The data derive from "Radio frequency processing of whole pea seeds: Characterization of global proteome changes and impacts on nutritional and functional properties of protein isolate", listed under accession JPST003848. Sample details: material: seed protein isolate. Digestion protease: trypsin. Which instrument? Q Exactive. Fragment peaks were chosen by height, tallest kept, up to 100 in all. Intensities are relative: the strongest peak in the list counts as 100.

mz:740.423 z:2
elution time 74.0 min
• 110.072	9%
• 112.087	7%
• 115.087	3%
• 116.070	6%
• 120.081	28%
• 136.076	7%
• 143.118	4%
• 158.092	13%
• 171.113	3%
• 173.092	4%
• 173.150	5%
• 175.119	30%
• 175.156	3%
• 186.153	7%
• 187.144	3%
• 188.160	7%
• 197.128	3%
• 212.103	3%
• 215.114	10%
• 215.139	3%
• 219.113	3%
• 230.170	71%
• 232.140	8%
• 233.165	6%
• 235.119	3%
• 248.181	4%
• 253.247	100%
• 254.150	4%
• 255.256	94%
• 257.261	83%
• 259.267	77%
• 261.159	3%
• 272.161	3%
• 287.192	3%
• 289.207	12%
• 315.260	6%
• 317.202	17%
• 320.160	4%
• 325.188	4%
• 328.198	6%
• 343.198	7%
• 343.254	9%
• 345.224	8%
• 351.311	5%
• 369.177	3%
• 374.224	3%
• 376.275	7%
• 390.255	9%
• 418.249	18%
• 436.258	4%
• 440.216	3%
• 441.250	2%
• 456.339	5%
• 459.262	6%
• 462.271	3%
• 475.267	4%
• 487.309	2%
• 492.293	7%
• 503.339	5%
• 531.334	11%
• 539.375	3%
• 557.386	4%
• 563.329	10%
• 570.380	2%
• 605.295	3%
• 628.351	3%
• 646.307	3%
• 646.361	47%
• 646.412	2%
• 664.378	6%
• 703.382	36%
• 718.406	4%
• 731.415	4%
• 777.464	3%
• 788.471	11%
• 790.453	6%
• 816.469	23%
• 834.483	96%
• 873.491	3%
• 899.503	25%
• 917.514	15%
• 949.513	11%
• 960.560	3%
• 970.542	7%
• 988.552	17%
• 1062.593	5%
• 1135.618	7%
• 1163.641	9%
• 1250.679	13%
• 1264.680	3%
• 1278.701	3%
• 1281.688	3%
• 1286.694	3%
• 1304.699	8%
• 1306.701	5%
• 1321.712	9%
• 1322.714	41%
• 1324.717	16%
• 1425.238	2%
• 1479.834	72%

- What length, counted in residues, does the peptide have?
  Peptide length = 12 residues.

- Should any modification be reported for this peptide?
  Yes, it has a TMT 6/10/11-plex tag on the N-terminus.

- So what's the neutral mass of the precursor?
  By the relation M = (m/z − 1.00728) × 2, M is 1478.831 Da.

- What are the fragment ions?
  834.483 (y8), 1479.834 (precursor), 230.170 (whole tag), 646.361 (b4), 703.382 (b5), 175.119 (y1), 120.081 (imm. F), 899.503 (b7-H2O), 816.469 (b6), 418.249 (b2), 317.202 (b1), 988.552 (b8), 917.514 (b7), 158.092 (y1-NH3), 289.207 (a1), 531.334 (b3), 949.513 (y9), 788.471 (a6), 215.114 (y2-NH3), 563.329 (y5), 1163.641 (y11), 390.255 (a2), 345.224 (y3), 232.140 (y2), 112.087 (imm. R-NH3), 970.542 (b8-H2O), 343.198 (internal-GLTA), 492.293 (y4), 1135.618 (b9), 328.198 (y3-NH3), 664.378 (y6), 1062.593 (y10), 503.339 (a3), 731.415 (precursor-H2O 2+), 320.160 (internal-TAF), 254.150 (internal-GLT-H2O), 960.560 (a8), 272.161 (internal-GLT), 628.351 (b4-H2O), 777.464 (y7)

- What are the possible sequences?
  (+229.16)-STLDGLTAFLGR 0.99

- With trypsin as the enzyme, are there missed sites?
  Missed cleavages: none.

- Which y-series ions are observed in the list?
  y1, y2, y3, y4, y5, y6, y7, y8, y9, y10 and y11.

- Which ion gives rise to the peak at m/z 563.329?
  m/z 563.329 is labelled y5, which refers to the last 5 residues (AFLGR), charge 1+.

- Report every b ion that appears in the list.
  b1, b2, b3, b4, b5, b6, b7, b8 and b9.